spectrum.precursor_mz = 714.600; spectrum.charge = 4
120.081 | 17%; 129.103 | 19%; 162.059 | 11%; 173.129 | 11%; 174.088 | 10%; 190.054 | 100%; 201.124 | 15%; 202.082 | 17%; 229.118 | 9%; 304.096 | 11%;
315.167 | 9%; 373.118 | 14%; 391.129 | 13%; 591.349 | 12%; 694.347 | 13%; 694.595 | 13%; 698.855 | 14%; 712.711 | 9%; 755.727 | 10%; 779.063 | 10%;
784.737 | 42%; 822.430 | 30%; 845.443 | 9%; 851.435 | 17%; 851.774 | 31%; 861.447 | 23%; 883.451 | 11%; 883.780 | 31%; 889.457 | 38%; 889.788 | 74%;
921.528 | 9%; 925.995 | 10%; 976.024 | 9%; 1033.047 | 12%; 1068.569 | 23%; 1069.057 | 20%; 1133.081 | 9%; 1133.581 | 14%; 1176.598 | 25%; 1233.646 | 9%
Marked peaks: 120.08 immonium F, 129.10 y1-H2O, 162.06 a1, 173.13 internal SL-CO, 174.09 internal NS-CO, 190.05 b1, 201.12 internal SL, 202.08 internal NS, 229.12 internal DL, 304.10 b2, 315.17 internal NSL, 373.12 b3-H2O, 391.13 b3, 591.35 y9^2, 712.71 y17^3, 755.73 y18^3, 784.74 y19^3, 822.43 y20^3, 851.44 y21^3, 851.77 y21^3 13C, 861.45 y13^2, 889.46 y22^3, 889.79 y22^3 13C, 921.53 y7, 976.02 y15^2, 1033.05 y16^2, 1068.57 y17^2, 1133.08 y18^2, 1133.58 y18^2 13C, 1176.60 y19^2
Ranked matches:
* [Acetyl]-M[Oxidation]NSLSEANTKFMFDLFQQFRKSK - 0.99
Molecular formula: C127H195N33O38S2
Explained intensity: 82%
Backbone bonds with an ion: 11 of 22
Measured neutral mass: 2854.371 Da
Order taken from the database: T9-K10, F11-D14, L15-F16, Q17-K23

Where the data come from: Organism(s): Homo sapiens. Proteolytic enzyme: trypsin. Fragmentation | HCD.